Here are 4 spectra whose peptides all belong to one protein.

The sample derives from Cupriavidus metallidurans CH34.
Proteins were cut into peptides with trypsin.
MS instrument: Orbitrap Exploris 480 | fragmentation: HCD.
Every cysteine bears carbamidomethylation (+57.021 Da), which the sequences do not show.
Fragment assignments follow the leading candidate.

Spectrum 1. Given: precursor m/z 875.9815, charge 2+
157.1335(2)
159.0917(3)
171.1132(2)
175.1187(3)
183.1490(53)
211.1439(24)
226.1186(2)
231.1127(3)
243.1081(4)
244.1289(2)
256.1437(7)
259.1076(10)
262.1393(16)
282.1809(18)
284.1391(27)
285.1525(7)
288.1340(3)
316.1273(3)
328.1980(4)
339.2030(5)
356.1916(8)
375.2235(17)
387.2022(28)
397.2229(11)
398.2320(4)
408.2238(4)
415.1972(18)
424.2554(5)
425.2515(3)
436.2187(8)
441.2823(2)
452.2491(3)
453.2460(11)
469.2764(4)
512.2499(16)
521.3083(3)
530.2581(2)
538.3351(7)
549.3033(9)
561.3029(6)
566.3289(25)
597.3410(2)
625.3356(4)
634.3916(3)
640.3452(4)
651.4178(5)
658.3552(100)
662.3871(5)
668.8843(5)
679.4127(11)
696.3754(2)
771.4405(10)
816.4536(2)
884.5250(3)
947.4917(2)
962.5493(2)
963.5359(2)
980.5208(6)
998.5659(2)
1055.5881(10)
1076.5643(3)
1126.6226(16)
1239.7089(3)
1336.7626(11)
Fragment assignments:
- 262.1393: y2
- 375.2235: y3
- 561.3029: y4
- 658.3552: y5
- 771.4405: y6
- 884.5250: y7
- 998.5659: y8
- 1055.5881: y9
- 1126.6226: y10
- 1239.7089: y11
- 1336.7626: y12
- 668.8843: y12(2+)
- 259.1076: b2
- 316.1273: b3
- 415.1972: b4
- 512.2499: b5
- 625.3356: b6
- 696.3754: b7
- 980.5208: b10
- 244.1289: y2-H2O
- 640.3452: y5-H2O
- 231.1127: a2
- 288.1340: a3
- 387.2022: a4
- 597.3410: a6
- 183.1490: int. PL-CO
- 211.1439: int. PL
- 243.1081: int. AGN
- 256.1437: int. PW-CO
- 282.1809: int. PLA
- 284.1391: int. PW
- 339.2030: int. PLAG
- 356.1916: int. LAGN
- 397.2229: int. IPW
- 453.2460: int. PLAGN
- 566.3289: int. PLAGNL
- 159.0917: immonium W
Ranked matches:
- (-17.03)-QFGVPLAGNLIPWIDK | confident

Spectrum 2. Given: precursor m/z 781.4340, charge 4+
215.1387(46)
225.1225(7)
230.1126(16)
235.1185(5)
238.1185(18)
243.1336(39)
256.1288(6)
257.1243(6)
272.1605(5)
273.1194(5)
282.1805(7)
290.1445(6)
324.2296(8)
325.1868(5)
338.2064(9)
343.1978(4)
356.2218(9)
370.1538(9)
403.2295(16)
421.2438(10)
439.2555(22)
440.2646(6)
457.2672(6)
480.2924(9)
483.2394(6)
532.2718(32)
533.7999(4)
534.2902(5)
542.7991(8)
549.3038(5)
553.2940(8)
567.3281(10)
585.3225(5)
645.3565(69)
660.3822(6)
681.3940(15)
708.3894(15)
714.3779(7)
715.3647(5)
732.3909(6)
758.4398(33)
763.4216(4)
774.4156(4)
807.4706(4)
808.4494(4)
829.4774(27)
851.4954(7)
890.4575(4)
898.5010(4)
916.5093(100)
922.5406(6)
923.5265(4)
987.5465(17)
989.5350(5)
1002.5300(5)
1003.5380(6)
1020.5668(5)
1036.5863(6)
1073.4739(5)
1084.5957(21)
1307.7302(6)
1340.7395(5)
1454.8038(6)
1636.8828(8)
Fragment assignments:
- 290.1445: y2
- 403.2295: y3
- 532.2718: y4
- 645.3565: y5
- 758.4398: y6
- 829.4774: y7
- 916.5093: y8
- 987.5465: y9
- 1084.5957: y10
- 542.7991: y10(2+)
- 1636.8828: y15
- 243.1336: b2
- 356.2218: b3
- 457.2672: b4
- 585.3225: b5
- 732.3909: b6
- 890.4575: b8
- 1003.5380: b9
- 273.1194: y2-NH3
- 898.5010: y8-H2O
- 533.7999: y10-H2O(2+)
- 534.2902: y10-NH3(2+)
- 923.5265: y17-H2O(2+)
- 225.1225: b2-H2O
- 338.2064: b3-H2O
- 439.2555: b4-H2O
- 714.3779: b6-H2O
- 715.3647: b6-NH3
- 215.1387: a2
- 230.1126: int. TQ
- 238.1185: int. PAS-H2O
- 256.1288: int. PAS
- 257.1243: int. NAA
- 272.1605: int. GTL
- 324.2296: int. PLL
- 325.1868: int. LTQ-H2O
- 343.1978: int. LTQ
- 553.2940: int. PLLDN
Ranked matches:
- ELLTQFGTLNAAVKPLLDNPASAILEIDR | confident

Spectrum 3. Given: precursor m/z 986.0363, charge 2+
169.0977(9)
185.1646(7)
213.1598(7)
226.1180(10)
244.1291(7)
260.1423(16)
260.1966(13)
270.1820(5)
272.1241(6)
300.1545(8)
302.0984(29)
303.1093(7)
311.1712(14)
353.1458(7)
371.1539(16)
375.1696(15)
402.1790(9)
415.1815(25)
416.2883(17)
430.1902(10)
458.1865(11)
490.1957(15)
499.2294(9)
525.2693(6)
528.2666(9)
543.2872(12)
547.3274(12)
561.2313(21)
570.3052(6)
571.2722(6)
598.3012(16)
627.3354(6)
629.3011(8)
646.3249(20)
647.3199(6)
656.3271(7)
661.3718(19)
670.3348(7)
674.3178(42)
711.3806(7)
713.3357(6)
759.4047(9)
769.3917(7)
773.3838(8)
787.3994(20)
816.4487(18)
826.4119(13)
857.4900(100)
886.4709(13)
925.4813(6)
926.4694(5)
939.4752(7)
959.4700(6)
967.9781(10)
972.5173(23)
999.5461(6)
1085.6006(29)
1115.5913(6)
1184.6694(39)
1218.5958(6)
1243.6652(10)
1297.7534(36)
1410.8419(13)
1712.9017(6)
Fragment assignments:
- 260.1966: y2
- 416.2883: y4
- 547.3274: y5
- 661.3718: y6
- 857.4900: y8
- 972.5173: y9
- 1085.6006: y10
- 1184.6694: y11
- 1297.7534: y12
- 1410.8419: y13
- 260.1423: b2
- 375.1696: b3
- 490.1957: b4
- 561.2313: b5
- 674.3178: b6
- 787.3994: b7
- 886.4709: b8
- 999.5461: b9
- 769.3917: b7-H2O
- 646.3249: a6
- 759.4047: a7
- 185.1646: int. IV-CO
- 213.1598: int. IV
- 244.1291: int. KD
- 270.1820: int. GVI
- 300.1545: int. DAI
- 302.0984: int. DDA
- 303.1093: int. NMG
- 311.1712: int. PVN
- 402.1790: int. VNMG
- 415.1815: int. DDAI
- 430.1902: int. KDDA
- 499.2294: int. PVNMG
- 598.3012: int. PVNMGV
Ranked matches:
- MKDDAIIVLDPVNMGVIK | confident

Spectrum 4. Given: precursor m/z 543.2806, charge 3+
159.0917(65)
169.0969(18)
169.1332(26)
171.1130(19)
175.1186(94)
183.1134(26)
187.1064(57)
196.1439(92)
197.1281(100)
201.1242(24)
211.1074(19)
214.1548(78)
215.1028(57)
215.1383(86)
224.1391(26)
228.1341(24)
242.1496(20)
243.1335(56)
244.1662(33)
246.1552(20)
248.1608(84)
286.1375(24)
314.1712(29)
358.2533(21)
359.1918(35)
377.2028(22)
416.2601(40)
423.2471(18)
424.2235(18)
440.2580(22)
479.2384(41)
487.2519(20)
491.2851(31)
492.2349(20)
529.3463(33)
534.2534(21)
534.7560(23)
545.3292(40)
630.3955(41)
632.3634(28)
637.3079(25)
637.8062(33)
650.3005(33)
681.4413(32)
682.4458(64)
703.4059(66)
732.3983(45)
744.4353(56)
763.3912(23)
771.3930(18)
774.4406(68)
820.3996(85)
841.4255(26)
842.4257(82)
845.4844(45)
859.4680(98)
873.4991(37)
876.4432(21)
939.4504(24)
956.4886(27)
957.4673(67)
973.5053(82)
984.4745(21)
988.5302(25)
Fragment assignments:
- 248.1608: y2
- 377.2028: y3
- 492.2349: y4
- 650.3005: y6
- 763.3912: y7
- 820.3996: y8
- 957.4673: y9
- 479.2384: y9(2+)
- 637.3079: y12(2+)
- 242.1496: b2
- 359.1918: y3-H2O
- 939.4504: y9-H2O
- 534.2534: y10-H2O(2+)
- 534.7560: y10-NH3(2+)
- 224.1391: b2-H2O
- 424.2235: b8-H2O(2+)
- 214.1548: a2
- 637.8062: y12(2+) isotope
Ranked matches:
- QILSTQHGLSADETK | confident

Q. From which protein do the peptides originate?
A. Aspartate-semialdehyde dehydrogenase (asd, Q1LKH8).

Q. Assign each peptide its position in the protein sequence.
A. MKDDAIIVLDPVNMGVIK (102-119), ELLTQFGTLNAAVKPLLDNPASAILEIDR (173-201), QILSTQHGLSADETK (202-216), QFGVPLAGNLIPWIDK (217-232).

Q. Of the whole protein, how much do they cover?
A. 21% (78 of 378 residues).